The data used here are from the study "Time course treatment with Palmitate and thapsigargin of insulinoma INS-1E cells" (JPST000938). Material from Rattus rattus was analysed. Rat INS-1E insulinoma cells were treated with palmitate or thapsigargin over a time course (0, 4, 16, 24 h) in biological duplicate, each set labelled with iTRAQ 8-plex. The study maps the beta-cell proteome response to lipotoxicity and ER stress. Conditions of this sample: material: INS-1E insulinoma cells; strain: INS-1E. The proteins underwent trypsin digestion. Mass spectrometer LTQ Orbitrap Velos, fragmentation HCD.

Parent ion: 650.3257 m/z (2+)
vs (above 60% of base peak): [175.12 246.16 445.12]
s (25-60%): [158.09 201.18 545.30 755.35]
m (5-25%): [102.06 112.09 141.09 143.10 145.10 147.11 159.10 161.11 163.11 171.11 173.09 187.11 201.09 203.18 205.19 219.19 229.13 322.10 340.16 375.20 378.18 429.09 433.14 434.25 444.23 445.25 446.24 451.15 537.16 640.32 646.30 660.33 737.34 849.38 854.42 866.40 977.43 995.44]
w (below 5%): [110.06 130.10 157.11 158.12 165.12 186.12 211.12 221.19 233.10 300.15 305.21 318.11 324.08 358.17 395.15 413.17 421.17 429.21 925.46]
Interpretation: (itraq8)-M(ox)MGREEAR (70%) / (itraq8)-MM(ox)GREEAR (30%)
Measured neutral mass: 1298.637 Da
Peak identities (top candidate):
* 175.12 = y1+
* 246.16 = y2+
* 375.20 = y3+
* 925.46 = b5+
* 157.11 = y1-H2O+
* 158.09 = y1-NH3+
* 229.13 = y2-NH3+
* 358.17 = y3-NH3+
* 102.06 = imm. E
* 112.09 = imm. R-NH3
* 305.21 = tag ion